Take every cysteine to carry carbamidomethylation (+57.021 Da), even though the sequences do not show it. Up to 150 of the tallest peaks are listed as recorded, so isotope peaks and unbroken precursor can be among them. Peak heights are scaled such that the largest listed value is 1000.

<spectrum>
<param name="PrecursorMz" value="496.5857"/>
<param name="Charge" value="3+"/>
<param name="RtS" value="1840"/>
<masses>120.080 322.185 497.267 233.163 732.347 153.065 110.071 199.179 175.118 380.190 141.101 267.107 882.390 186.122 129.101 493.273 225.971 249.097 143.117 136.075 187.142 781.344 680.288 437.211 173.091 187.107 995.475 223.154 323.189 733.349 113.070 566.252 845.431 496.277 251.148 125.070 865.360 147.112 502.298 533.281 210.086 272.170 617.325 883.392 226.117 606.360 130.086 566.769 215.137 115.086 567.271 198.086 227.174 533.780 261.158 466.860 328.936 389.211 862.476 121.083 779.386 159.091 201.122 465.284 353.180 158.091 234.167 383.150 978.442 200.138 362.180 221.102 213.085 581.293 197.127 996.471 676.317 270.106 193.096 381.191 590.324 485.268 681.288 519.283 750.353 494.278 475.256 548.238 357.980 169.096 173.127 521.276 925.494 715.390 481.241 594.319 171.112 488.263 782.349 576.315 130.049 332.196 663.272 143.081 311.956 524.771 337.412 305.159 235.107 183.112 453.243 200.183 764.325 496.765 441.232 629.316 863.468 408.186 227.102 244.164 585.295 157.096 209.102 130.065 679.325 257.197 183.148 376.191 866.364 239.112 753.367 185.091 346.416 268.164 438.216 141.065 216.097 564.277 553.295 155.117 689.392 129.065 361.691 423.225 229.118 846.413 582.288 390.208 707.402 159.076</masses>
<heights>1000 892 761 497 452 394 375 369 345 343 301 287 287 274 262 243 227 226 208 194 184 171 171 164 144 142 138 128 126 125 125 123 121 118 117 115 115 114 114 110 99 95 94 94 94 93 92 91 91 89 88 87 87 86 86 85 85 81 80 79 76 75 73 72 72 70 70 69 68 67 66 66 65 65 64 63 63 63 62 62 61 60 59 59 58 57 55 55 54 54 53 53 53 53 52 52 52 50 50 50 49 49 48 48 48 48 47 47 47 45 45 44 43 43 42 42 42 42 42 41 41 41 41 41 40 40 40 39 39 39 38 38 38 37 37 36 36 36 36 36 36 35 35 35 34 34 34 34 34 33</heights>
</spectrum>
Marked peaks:
120.080	imm. F
322.185	y2
110.071	imm. H
199.179	a2
175.118	y1
380.190	internal-LEH
882.390	y7
493.273	b4
781.344	y6
437.211	y3
995.475	y8
323.189	y2 M+1
566.252	y4
865.360	y7-NH3
883.392	y7 M+1
606.360	b5
566.769	y9²⁺
567.271	y9²⁺ M+1
227.174	b2
121.083	imm. F M+1
158.091	y1-NH3
978.442	y8-NH3
362.180	internal-LEH-H2O
996.471	y8 M+1
381.191	internal-LEH M+1
494.278	b4 M+1
548.238	y4-H2O
481.241	internal-EHIT
782.349	y6 M+1
663.272	y5-NH3
305.159	y2-NH3
453.243	internal-HITT
200.183	a2 M+1
679.325	y11-NH3²⁺
866.364	y7-NH3 M+1
438.216	y3 M+1
689.392	b6-H2O
707.402	b6
Best match: LLEHITTNEDFR, 99%
Precursor error: -4.3 ppm
Explained intensity: 36%
Bond coverage: 9 of 11
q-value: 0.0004
Cleavage: one end was not made by the enzyme

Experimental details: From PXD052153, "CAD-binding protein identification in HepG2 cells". Species sampled: Homo sapiens. The sample: strain: HepG2; material: cell lysate; genotype: stable expression of FLAG-tagged CAD; treatment: pull-down with bait FLAG-CAD; extract: anti-FLAG M2 affinity purification, on-bead tryptic digest. Digestion: trypsin. For these measurements the instrument was Q Exactive and fragmentation was done by HCD.